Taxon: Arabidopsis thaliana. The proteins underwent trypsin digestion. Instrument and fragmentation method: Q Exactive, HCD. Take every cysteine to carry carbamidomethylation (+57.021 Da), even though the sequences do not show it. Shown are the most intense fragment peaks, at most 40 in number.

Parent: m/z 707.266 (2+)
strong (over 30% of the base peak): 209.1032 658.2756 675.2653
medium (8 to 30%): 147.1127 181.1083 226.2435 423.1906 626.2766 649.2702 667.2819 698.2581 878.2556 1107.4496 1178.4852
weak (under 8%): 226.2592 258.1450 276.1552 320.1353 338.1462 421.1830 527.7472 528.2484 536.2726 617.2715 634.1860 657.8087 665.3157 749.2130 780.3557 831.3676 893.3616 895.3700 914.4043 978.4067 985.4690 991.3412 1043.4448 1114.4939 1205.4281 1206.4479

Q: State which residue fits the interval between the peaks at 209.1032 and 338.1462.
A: Subtraction gives 129.0430, which matches the residue mass of glutamate (E) (129.0426).

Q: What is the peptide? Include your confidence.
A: HAET[+79.9663]DDELM[+15.9949]EK (prob. 99%)

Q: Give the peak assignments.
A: parent-H3PO4++ = 658.2756, parent-CH4SO++ = 675.2653, b2 = 209.1032, parent-H2O++ = 698.2581, a2 = 181.1083, y9-H3PO4 = 1107.4496, y1 = 147.1127, b7 = 878.2556, y10-H3PO4 = 1178.4852, y3 = 423.1906, y2 = 276.1552, b4-H3PO4 = 421.1830, b3-H2O = 320.1353, y5 = 665.3157, b3 = 338.1462, y7 = 895.3700, y9 = 1205.4281, b8 = 991.3412, y4 = 536.2726, y8-H3PO4 = 978.4067, y2-H2O = 258.1450, b5 = 634.1860, b6 = 749.2130, y7-CH4SO = 831.3676, b8-H3PO4 = 893.3616